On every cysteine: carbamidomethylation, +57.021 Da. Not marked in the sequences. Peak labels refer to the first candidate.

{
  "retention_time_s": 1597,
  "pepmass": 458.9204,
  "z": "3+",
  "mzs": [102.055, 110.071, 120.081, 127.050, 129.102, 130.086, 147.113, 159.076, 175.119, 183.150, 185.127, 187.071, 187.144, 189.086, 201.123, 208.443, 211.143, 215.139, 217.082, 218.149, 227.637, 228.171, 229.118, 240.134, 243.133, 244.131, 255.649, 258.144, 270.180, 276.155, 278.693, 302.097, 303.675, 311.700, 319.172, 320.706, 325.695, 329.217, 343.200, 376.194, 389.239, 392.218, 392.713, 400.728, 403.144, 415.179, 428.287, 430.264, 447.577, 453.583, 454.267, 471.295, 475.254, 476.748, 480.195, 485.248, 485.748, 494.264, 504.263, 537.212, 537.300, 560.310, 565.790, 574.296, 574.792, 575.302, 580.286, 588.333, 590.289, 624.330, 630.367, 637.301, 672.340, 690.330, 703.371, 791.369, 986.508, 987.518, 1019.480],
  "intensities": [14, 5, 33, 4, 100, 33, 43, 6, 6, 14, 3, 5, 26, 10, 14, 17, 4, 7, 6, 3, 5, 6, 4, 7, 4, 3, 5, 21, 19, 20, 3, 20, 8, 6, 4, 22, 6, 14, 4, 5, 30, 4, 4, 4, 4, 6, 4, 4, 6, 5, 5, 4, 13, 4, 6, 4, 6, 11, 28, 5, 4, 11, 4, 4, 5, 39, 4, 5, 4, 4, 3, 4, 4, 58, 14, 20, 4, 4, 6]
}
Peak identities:
147.113,y1
276.155,y2
389.239,y3
504.263,y4
575.302,y5
690.330,y6
791.369,y7
1019.480,y9
574.296,y10(2+)
228.171,b2
471.295,b4
400.728,b7(2+)
986.508,b9
129.102,y1-18
130.086,y1-17
258.144,y2-18
565.790,y10-17(2+)
211.143,b2-17
454.267,b4-17
227.637,b4-17(2+)
392.218,b7-17(2+)
485.248,b9-17(2+)
302.097,internal-DAD
343.200,internal-VKD
403.144,internal-TDAD
415.179,internal-DADL
102.055,Imm-E
987.518,b9 13C
Candidate sequences:
1. KVKDLTDADLEK (confident, 99%)
Chemical formula: C59H103N15O22
Calculated monoisotopic mass: 1373.7402 Da
Explained intensity: 55%
Bond coverage: 10 of 11
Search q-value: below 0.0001
Order not shown by the fragments: K1-V2

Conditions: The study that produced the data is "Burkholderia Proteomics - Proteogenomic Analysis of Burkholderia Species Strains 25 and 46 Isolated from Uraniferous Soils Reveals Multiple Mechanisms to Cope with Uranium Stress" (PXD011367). This sample is of Burkholderia sp. H5.7(2011) origin. Conditions of this sample: strain: SRS-46; genome: SAMN08567954; material: cells; treatment: untreated (no uranium); dose: 0 µM uranium; time: 1 day; medium: 4 M medium with 0.04% yeast extract. Enzymatic digestion was performed using trypsin. Acquisition was done on Q Exactive.